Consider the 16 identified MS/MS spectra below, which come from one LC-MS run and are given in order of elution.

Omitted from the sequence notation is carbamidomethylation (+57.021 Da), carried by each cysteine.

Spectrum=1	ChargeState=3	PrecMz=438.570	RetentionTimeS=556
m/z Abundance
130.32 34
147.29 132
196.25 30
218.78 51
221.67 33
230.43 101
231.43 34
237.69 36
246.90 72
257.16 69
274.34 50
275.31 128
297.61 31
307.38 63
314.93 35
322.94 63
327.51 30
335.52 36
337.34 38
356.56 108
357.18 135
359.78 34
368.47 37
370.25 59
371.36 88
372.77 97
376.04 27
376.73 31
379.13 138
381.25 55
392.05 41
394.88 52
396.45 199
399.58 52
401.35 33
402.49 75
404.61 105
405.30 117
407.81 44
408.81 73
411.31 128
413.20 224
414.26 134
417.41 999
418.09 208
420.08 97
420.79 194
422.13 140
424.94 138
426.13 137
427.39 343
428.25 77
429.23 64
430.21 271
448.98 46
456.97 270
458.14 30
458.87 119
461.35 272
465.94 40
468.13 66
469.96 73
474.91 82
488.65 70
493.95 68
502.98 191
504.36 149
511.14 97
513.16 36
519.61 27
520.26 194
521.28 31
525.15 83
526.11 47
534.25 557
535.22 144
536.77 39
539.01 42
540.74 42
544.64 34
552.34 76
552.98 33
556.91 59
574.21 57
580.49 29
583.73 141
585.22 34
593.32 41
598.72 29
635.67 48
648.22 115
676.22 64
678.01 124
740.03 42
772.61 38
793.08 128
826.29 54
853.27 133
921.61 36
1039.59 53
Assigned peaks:
y1 +K: 147.29
y2 +K: 275.31
y4 +AD: 461.35
y9^2+: 534.25
b7^2+: 427.39
b9 +AD: 1039.59
b9^2+: 520.26
b4-H2O: 504.36
Proposed peptide: FVKM(+15.99)M(+15.99)AIADKK 0.99
Theoretical neutral mass: 1312.6883 Da
Matched intensity: 18%

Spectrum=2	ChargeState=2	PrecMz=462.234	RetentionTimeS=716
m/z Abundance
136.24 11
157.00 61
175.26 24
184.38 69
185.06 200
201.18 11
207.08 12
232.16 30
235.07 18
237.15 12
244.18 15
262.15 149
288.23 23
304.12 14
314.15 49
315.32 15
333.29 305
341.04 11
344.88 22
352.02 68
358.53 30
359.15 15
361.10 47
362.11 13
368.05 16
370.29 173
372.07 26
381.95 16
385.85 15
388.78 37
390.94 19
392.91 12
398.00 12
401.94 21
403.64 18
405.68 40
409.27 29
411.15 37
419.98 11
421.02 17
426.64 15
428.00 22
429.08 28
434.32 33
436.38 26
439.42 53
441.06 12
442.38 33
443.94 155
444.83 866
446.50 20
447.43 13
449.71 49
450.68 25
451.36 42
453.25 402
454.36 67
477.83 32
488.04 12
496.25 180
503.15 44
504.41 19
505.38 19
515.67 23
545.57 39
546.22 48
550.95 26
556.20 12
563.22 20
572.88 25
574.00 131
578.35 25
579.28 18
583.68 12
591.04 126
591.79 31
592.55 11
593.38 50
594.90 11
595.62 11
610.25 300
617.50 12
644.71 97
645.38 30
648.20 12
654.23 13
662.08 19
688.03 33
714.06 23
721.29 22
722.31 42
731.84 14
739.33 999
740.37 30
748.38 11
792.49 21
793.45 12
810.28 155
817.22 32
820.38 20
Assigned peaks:
y2 +SR: 262.15
y3 +A: 333.29
y4 +Y: 496.25
y5 +N: 610.25
y6 +E: 739.33
y6^2+: 370.29
y7 +A: 810.28
b2 +LA: 185.06
b3 +E: 314.15
y6-NH3: 722.31
b4-NH3: 411.15
precursor-H2O^2+: 453.25
y6 iso1: 740.37
Proposed peptide: LAENYASR 0.99
Theoretical neutral mass: 922.4508 Da
Matched intensity: 47%

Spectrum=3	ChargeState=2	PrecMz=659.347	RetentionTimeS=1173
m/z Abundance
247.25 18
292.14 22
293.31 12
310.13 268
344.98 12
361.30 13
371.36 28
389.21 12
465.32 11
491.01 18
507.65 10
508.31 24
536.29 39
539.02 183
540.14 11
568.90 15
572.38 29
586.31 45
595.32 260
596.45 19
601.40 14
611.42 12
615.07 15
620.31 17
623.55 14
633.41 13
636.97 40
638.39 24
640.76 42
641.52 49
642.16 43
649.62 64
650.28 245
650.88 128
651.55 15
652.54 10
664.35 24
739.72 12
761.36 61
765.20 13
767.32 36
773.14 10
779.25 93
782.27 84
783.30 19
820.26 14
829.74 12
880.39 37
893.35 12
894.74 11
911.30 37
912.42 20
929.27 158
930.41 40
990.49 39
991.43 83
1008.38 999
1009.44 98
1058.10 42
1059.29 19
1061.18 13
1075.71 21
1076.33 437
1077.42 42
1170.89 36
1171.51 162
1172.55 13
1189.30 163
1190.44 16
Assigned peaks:
y2 +YK: 310.13
y4 +ND: 539.02
y6 +KD: 782.27
y7 +F: 929.27
y8 +F: 1076.33
y9 +I: 1189.30
y9^2+: 595.32
b4: 536.29
b5 +K: 664.35
b6 +D: 779.25
b8 +ND: 1008.38
b9 +Y: 1171.51
y2-H2O: 292.14
y7-H2O: 911.30
b6-H2O: 761.36
b8-H2O: 990.49
b8-NH3: 991.43
a4: 508.31
precursor-H2O^2+: 650.28
y4 iso1: 540.14
y6 iso1: 783.30
y7-H2O iso1: 912.42
y7 iso1: 930.41
b8 iso1: 1009.44
y8 iso1: 1077.42
b9 iso1: 1172.55
y9 iso1: 1190.44
Proposed peptide: KIFFKDNDYK 0.99
Theoretical neutral mass: 1316.6765 Da
Matched intensity: 78%

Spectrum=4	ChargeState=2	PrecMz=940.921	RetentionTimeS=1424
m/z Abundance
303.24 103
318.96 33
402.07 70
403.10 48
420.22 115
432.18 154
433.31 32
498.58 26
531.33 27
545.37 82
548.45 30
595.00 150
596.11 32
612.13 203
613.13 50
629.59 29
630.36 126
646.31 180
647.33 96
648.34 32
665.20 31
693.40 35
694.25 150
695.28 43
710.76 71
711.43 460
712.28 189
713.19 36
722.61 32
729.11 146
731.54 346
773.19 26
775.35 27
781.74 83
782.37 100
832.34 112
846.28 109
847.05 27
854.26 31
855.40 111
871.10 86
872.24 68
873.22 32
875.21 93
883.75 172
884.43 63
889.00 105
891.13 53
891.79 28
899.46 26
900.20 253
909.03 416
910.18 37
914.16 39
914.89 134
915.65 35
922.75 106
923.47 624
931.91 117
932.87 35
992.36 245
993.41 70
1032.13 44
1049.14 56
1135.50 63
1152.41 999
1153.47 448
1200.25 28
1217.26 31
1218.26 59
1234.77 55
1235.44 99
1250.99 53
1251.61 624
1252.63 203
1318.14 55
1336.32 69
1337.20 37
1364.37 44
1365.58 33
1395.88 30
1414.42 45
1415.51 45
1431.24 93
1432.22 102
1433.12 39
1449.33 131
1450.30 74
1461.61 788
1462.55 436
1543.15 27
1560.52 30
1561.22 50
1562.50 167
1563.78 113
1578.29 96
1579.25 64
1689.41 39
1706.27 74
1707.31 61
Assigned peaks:
y2 +QR: 303.24
y3 +E: 432.18
y4 +L: 545.37
y5 +T: 646.31
y6 +E: 775.35
y7 +G: 832.34
y8 +C: 992.36
y9 +C: 1152.41
y10 +V: 1251.61
y12 +PI: 1461.61
y12^2+: 731.54
y13 +T: 1562.50
y13^2+: 781.74
y14^2+ +M(+15.99): 855.40
y15^2+ +G: 883.75
b3 +NGM(+15.99): 318.96
b4 +T: 420.22
b6 +PI: 630.36
b7 +V: 729.11
b11: 1235.44
b12 +T: 1336.32
b13 +L: 1449.33
y9-NH3: 1135.50
y14-H2O^2+: 846.28
b4-H2O: 402.07
b6-H2O: 612.13
b7-H2O: 711.43
b11-NH3: 1218.26
b14-H2O: 1560.52
precursor-H2O^2+: 931.91
y3 iso1: 433.31
y5 iso1: 647.33
y8 iso1: 993.41
y9 iso1: 1153.47
y10 iso1: 1252.63
b12 iso1: 1337.20
b13 iso1: 1450.30
y12 iso1: 1462.55
Proposed peptide: NGM(+15.99)TPIVCCGETLEQR 0.99
Theoretical neutral mass: 1879.8227 Da
Matched intensity: 61%

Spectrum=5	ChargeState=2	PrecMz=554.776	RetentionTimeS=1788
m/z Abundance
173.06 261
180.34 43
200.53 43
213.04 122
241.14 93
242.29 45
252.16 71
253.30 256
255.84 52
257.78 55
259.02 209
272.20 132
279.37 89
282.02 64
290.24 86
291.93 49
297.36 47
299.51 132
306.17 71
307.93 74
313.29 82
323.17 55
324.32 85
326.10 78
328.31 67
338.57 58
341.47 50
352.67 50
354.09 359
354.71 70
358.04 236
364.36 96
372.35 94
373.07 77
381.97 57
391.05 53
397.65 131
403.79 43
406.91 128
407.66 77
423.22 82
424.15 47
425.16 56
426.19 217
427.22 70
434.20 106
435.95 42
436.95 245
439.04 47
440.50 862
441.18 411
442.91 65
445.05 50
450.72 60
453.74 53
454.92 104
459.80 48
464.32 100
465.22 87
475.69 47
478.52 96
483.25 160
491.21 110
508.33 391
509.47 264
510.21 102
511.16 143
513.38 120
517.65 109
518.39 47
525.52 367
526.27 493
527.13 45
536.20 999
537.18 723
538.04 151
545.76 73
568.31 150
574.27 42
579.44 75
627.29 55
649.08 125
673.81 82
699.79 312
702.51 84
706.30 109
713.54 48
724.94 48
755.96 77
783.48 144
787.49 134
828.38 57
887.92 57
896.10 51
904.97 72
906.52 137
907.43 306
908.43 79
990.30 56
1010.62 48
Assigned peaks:
y4^2+: 299.51
y6 +AD: 783.48
b2 +VL: 213.04
b7: 787.49
Proposed peptide: VLLADCDFR 0.90
Theoretical neutral mass: 1107.5383 Da
Matched intensity: 4%

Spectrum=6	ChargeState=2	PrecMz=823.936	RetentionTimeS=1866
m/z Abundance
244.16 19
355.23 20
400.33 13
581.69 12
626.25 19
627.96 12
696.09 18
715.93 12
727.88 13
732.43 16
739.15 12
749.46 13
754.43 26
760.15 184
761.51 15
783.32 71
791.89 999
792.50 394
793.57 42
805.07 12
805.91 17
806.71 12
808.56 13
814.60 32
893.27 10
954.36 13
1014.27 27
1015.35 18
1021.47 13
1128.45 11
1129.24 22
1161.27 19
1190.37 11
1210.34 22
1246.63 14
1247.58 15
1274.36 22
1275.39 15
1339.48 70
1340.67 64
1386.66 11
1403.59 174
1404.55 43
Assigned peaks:
b6: 754.43
b8 +LM(+15.99): 1014.27
b10 +M(+15.99)I: 1274.36
b11 +E: 1403.59
b8 iso1: 1015.35
b10 iso1: 1275.39
b11 iso1: 1404.55
Proposed peptide: RNEILQLM(+15.99)M(+15.99)IEPK 0.90
Theoretical neutral mass: 1645.8531 Da
Matched intensity: 13%

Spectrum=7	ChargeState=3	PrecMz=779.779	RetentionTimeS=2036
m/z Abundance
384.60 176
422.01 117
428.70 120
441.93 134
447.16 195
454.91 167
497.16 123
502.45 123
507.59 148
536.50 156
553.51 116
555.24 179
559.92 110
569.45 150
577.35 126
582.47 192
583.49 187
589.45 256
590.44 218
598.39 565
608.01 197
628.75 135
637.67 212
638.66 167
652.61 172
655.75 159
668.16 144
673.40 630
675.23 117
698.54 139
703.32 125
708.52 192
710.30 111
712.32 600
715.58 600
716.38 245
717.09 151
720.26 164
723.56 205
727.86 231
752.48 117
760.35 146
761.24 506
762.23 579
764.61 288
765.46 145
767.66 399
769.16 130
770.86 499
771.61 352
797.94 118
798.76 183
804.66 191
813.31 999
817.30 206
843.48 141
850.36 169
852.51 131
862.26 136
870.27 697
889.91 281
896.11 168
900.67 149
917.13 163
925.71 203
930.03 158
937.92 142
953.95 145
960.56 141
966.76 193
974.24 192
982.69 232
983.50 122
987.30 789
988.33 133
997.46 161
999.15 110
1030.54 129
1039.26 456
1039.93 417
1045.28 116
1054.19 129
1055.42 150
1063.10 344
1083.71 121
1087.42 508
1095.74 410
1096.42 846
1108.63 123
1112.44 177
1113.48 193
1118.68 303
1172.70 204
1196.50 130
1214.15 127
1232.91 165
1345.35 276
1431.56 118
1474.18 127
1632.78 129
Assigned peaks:
y5: 598.39
y6 +N: 712.32
y12^2+: 628.75
y20^2+: 999.15
b9^2+: 441.93
b17^2+: 813.31
b18^2+ +N: 870.27
b21^2+ +PQL: 1039.93
b22^2+ +I: 1096.42
Proposed peptide: LLNAGADKVSLNSSALANPQLIK 0.98
Theoretical neutral mass: 2336.3064 Da
Matched intensity: 19%

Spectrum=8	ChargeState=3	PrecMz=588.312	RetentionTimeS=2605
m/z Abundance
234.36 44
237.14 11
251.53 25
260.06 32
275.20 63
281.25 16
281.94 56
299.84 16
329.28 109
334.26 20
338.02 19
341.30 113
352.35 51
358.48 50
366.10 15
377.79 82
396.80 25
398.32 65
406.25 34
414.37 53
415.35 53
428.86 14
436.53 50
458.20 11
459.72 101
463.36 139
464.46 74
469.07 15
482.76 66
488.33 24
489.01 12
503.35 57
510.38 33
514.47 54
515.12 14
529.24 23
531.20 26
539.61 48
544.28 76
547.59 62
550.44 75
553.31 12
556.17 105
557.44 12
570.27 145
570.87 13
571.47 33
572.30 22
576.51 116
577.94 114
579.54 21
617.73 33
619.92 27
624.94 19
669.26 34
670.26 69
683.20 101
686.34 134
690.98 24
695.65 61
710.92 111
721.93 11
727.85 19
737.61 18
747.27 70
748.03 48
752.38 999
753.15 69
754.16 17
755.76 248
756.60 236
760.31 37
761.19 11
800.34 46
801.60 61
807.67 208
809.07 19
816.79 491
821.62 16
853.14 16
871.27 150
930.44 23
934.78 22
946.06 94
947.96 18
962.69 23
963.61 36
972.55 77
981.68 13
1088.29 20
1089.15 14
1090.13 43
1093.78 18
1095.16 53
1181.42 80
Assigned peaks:
y2 +KK: 275.20
y5 +PAI: 556.17
y6 +I: 669.26
y7 +M: 800.34
y8 +A: 871.27
y14^2+: 752.38
y15^2+ +Q: 816.79
b2 +MQ: 260.06
b10^2+: 547.59
Proposed peptide: MQNGGWAFAMIPAIKK 0.99
Theoretical neutral mass: 1761.9059 Da
Matched intensity: 31%

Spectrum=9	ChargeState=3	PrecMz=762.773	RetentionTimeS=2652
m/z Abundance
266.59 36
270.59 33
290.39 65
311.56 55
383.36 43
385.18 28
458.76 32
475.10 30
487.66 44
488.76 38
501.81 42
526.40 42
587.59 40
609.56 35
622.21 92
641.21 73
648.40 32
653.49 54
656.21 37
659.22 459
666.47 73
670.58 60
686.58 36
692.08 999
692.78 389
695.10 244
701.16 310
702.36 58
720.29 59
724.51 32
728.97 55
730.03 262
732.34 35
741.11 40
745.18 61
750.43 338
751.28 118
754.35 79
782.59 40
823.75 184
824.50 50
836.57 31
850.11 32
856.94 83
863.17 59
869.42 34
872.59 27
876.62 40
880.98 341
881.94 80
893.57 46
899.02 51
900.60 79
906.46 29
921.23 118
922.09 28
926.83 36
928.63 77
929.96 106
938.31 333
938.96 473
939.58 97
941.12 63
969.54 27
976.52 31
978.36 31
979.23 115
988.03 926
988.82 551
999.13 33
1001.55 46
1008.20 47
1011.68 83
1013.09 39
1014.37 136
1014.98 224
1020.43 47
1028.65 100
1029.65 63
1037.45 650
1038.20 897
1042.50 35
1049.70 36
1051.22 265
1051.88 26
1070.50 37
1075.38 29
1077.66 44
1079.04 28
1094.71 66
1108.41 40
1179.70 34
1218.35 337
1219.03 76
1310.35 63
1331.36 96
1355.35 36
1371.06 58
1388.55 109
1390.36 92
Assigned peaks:
y5: 622.21
y6 +K: 750.43
y8 +II: 976.52
y12^2+: 695.10
y14^2+ +EK: 823.75
y15^2+ +D: 880.98
y16^2+ +D: 938.96
y17^2+ +V: 988.03
y17^3+: 659.22
y18^2+ +V: 1037.45
y18^3+: 692.08
y19^3+ +L: 730.03
b5: 526.40
b6 +D: 641.21
y17-H2O^2+: 979.23
y18-H2O^2+: 1028.65
y16-NH3^2+ or y16-H2O^2+: 929.96
y6 iso1: 751.28
Proposed peptide: VLVVDDEKPISDIIKFNLTK 0.99
Theoretical neutral mass: 2285.2882 Da
Matched intensity: 44%

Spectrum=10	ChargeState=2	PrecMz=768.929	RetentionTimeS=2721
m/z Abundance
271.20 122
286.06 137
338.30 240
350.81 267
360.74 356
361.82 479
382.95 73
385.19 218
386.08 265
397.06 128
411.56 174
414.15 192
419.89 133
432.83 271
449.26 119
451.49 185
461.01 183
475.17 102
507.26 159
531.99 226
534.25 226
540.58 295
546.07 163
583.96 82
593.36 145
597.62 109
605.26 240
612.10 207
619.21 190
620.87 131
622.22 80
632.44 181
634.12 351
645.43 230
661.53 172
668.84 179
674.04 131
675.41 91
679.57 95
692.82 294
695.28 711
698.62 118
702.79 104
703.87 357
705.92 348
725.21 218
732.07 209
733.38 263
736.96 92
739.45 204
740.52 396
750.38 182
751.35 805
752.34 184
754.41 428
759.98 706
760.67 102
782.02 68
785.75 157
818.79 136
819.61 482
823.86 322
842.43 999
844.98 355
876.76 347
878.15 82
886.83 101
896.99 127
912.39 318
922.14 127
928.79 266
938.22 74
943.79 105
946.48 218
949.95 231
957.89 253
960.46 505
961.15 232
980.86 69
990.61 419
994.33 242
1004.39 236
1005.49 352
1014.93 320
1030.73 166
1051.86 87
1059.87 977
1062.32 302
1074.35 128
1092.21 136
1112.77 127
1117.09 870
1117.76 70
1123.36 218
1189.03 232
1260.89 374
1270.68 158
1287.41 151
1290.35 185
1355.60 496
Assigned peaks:
y8: 842.43
y9 +Y: 1005.49
b4: 475.17
b6 +GY: 695.28
b9 +PVL: 1004.39
b10 +L: 1117.76
precursor-H2O^2+: 759.98
Proposed peptide: FVDLGYPVLLGTSR 0.90
Theoretical neutral mass: 1535.8348 Da
Matched intensity: 13%

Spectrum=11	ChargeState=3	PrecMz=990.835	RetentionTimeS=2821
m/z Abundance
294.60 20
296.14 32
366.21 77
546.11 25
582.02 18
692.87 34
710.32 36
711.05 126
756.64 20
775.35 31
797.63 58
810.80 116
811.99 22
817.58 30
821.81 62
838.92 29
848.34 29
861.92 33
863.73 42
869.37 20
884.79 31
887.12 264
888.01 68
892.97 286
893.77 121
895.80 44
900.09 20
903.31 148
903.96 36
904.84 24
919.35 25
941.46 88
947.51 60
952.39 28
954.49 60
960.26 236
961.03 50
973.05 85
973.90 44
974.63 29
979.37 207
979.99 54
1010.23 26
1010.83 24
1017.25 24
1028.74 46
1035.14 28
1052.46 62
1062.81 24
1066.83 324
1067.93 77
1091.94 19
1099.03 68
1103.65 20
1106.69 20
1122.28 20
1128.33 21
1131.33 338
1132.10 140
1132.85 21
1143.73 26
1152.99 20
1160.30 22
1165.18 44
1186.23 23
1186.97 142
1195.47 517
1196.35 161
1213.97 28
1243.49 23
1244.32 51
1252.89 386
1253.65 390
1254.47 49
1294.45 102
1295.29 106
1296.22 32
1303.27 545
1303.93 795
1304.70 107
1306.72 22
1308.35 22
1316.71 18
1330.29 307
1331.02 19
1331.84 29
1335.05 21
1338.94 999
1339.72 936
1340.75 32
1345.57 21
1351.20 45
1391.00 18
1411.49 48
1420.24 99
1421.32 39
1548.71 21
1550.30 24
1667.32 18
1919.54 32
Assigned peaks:
y11: 1143.73
y14 +EYL: 1548.71
y15^2+ +A: 810.80
y16^2+ +W: 903.31
y17^2+ +L: 960.26
y19^2+ +NV: 1066.83
y20^2+ +E: 1131.33
y21^2+ +Q: 1195.47
y22^2+ +D: 1252.89
y23^2+ +T: 1303.27
y24^2+ +A: 1338.94
y24^3+: 892.97
y25^2+ +Y: 1420.24
b3 +MYA: 366.21
b9: 1052.46
y23-H2O^2+: 1294.45
Proposed peptide: MYATDQENVLWAEYLNQATALNGVKK 0.90
Theoretical neutral mass: 2969.4593 Da
Matched intensity: 41%

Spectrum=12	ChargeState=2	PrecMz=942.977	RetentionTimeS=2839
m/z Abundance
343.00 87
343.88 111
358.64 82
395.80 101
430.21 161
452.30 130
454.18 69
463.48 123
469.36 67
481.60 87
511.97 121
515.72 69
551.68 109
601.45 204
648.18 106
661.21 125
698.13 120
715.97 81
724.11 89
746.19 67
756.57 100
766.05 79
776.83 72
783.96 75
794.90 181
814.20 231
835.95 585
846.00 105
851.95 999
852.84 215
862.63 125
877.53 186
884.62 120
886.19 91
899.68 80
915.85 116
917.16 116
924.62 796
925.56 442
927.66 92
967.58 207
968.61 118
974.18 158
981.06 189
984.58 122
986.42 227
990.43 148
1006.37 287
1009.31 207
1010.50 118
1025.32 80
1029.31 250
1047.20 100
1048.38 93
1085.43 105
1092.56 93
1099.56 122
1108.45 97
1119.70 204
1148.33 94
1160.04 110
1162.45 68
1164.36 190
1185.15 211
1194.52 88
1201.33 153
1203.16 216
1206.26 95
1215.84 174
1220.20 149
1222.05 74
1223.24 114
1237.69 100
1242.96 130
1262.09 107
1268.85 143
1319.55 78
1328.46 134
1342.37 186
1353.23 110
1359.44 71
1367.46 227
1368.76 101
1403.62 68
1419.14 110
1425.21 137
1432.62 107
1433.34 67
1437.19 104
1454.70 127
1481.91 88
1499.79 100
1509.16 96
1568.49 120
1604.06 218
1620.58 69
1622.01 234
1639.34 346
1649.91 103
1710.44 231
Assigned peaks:
y4: 430.21
y6 +AF: 648.18
y12: 1367.46
y13 +S: 1454.70
y15^2+ +ES: 835.95
y16^2+ +T: 886.19
b3 +LTE: 343.88
b7: 766.05
b9 +NE: 1009.31
b15: 1639.34
b16 +A: 1710.44
y7-NH3: 746.19
y11 or b11-NH3: 1220.20
b9 iso1: 1010.50
Proposed peptide: LTESSFTNELDAFAIAR 0.99
Theoretical neutral mass: 1883.9265 Da
Matched intensity: 17%

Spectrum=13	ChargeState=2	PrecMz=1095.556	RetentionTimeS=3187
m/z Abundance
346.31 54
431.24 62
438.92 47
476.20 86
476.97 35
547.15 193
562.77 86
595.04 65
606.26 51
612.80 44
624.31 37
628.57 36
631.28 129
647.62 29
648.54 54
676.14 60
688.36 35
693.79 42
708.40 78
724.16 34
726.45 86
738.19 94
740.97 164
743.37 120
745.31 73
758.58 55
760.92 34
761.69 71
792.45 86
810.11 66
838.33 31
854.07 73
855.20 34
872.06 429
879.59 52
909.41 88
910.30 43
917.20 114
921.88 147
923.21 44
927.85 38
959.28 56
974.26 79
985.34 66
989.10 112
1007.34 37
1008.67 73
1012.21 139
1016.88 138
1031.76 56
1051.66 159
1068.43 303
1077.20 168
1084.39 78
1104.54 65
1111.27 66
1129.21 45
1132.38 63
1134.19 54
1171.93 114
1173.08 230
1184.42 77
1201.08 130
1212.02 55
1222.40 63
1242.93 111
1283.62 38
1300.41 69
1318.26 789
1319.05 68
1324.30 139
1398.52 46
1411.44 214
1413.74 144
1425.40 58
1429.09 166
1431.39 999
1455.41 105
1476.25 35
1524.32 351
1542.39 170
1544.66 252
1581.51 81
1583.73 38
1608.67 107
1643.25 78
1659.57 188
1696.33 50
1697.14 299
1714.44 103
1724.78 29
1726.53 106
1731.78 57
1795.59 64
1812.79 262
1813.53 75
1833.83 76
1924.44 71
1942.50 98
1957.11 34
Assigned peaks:
y4: 476.20
y5 +A: 547.15
y9: 989.10
y12 +DVD: 1318.26
y13 +I: 1431.39
y14 +I: 1544.66
y15 +D: 1659.57
b8: 872.06
b11 +DVD: 1201.08
b14 +EVI: 1542.39
b16 +TA: 1714.44
b17 +V: 1813.53
b18 +E: 1942.50
y12-H2O: 1300.41
b7-H2O: 740.97
b8-H2O: 854.07
b13-H2O: 1411.44
b14-H2O: 1524.32
b17-H2O: 1795.59
a9: 959.28
Proposed peptide: TETAQDIIDVDEVITAVETK 0.99
Theoretical neutral mass: 2189.0951 Da
Matched intensity: 41%

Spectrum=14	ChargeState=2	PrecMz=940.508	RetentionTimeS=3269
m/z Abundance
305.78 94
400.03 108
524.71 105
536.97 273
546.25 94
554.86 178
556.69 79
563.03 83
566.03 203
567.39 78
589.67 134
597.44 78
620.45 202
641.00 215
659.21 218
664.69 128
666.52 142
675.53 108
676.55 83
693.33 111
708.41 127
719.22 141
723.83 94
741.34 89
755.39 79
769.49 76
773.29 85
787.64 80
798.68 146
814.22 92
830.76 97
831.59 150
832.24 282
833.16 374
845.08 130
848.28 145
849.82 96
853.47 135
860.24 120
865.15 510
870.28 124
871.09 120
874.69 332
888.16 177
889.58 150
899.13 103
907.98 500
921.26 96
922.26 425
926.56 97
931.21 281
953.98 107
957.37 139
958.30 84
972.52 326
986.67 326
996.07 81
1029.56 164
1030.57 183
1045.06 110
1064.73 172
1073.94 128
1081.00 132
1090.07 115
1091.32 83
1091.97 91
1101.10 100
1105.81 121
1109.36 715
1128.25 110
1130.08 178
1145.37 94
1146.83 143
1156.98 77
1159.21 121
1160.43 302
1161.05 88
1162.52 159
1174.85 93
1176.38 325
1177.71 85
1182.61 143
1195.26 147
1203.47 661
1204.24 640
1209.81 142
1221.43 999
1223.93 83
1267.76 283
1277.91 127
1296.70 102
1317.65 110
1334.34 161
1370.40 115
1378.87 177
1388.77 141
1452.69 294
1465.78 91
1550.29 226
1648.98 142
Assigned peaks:
y5: 563.03
y8 +DIG: 848.28
y11 +PLY: 1221.43
y13 +ML: 1465.78
y15^2+ +SI: 833.16
b5: 546.25
b6 +L: 659.21
b12: 1317.65
b13 +A: 1388.77
Proposed peptide: LTSIMLPLYDIGAVAM(+15.99)R 0.98
Theoretical neutral mass: 1878.9947 Da
Matched intensity: 13%

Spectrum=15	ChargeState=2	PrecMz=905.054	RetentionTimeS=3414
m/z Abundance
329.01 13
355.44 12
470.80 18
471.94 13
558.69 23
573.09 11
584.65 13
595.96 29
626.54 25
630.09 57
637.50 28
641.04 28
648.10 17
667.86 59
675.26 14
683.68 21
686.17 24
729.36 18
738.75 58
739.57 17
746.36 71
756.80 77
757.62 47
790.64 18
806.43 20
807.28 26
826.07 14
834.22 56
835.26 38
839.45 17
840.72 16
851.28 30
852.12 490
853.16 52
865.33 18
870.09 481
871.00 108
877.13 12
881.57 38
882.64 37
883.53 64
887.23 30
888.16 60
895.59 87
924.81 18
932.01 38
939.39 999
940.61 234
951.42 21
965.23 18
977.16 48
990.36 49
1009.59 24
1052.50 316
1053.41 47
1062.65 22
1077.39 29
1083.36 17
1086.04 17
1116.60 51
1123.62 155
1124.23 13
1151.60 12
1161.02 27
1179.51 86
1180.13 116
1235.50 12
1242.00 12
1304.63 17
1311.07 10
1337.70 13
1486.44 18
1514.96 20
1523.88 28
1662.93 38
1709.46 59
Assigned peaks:
y6: 630.09
y9 +PLV: 939.39
y10 +I: 1052.50
y11 +A: 1123.62
y14 +WTL: 1523.88
b6: 686.17
b8 +AI: 870.09
b11 +PLV: 1179.51
b16: 1662.93
b10-H2O: 1062.65
precursor-H2O^2+: 895.59
b8 iso1: 871.00
y10 iso1: 1053.41
Proposed peptide: TLAWTLAIPLVPVSSLK 0.99
Theoretical neutral mass: 1808.0812 Da
Matched intensity: 49%

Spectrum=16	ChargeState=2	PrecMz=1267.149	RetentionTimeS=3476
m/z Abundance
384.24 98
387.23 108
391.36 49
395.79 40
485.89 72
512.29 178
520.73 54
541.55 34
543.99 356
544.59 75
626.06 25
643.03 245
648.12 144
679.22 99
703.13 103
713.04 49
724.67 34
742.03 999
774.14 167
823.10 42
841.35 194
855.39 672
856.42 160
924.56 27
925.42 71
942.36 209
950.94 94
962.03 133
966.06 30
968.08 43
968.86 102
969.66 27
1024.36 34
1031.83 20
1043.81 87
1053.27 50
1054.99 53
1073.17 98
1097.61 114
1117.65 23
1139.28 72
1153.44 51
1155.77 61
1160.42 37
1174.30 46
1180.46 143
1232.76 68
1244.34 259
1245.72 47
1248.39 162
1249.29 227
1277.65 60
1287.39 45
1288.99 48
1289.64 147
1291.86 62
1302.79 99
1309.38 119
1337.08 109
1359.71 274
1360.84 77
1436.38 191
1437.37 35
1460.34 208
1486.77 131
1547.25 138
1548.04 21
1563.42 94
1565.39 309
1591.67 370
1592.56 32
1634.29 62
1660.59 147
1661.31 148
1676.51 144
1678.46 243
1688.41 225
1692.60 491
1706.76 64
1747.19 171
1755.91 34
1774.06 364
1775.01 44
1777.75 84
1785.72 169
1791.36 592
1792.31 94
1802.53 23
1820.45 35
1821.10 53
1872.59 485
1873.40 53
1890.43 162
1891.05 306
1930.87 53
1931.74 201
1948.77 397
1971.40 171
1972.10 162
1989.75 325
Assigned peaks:
y5: 543.99
y6 +V: 643.03
y7 +V: 742.03
y8 +I: 855.39
y10 +EI: 1097.61
y11 +F: 1244.34
y12 +D: 1359.71
y13 +T: 1460.34
y14 +M: 1591.67
y15 +T: 1692.60
y17 +QQ: 1948.77
y18^2+ +V: 1024.36
b5: 485.89
b7 +VQ: 713.04
b8 +Q: 841.35
b9 +T: 942.36
b10 +M: 1073.17
b11 +T: 1174.30
b13 +DF: 1436.38
b14 +E: 1565.39
b15 +I: 1678.46
b18 +IVV: 1989.75
y6-NH3: 626.06
y16-H2O: 1802.53
y17-H2O: 1930.87
y17-NH3: 1931.74
b8-H2O: 823.10
b15-H2O: 1660.59
b17-H2O: 1872.59
y8 iso1: 856.42
y12 iso1: 1360.84
b13 iso1: 1437.37
y14 iso1: 1592.56
b17-H2O iso1: 1873.40
Proposed peptide: ALDSVVQQTMTDFEIIVVNDAPK 0.99
Theoretical neutral mass: 2532.2782 Da
Matched intensity: 52%

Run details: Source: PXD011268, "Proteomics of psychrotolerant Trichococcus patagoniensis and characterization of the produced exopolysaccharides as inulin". Taxonomy: Trichococcus patagoniensis. Experimental condition: strain: DSM 18806T; material: cells; treatment: growth at 30 °C; extract: French press lysate, in-gel tryptic digest; fraction: gel slice c. Digestion was done with trypsin. Instrument and fragmentation method: LTQ Orbitrap, CID. Expect fragment mass errors of up to 0.5 m/z.